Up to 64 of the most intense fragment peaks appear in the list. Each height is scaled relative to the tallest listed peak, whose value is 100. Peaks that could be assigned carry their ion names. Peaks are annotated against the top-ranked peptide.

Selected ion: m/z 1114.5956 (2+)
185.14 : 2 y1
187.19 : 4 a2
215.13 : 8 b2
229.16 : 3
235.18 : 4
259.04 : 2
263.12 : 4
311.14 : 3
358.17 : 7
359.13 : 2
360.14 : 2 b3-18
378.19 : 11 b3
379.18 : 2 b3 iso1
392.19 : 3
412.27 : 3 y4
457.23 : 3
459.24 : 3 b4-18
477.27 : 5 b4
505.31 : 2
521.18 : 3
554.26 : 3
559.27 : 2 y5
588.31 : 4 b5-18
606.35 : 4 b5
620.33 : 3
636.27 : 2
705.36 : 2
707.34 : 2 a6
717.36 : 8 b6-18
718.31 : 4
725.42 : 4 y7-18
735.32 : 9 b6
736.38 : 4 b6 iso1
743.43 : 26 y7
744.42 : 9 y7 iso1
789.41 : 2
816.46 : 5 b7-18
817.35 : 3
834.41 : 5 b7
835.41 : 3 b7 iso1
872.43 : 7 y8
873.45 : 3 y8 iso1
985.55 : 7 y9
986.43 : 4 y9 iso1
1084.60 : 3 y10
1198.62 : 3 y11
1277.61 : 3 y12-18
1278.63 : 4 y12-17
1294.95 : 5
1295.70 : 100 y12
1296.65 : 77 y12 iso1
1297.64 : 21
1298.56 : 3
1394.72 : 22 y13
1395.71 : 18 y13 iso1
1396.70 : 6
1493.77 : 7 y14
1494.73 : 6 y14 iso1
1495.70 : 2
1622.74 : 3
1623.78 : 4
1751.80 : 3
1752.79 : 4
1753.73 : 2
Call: TLYVEEVVPNVIEPSFGLGR(+10.01) (99%)
Error: +0.1 ppm | Protein match: Glycine--tRNA ligase (GARS1, P41250) | Position in protein: 564-583 | Taxon: Homo sapiens | Order not fixed by the main ion series: T1-L2, P14-S15, G17-G19

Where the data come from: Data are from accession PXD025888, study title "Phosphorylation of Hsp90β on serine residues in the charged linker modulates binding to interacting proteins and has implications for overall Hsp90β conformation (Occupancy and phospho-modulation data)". The sample originates from Homo sapiens. Data acquired on Orbitrap Fusion. MS2 resolution: low (0.5 m/z tolerance).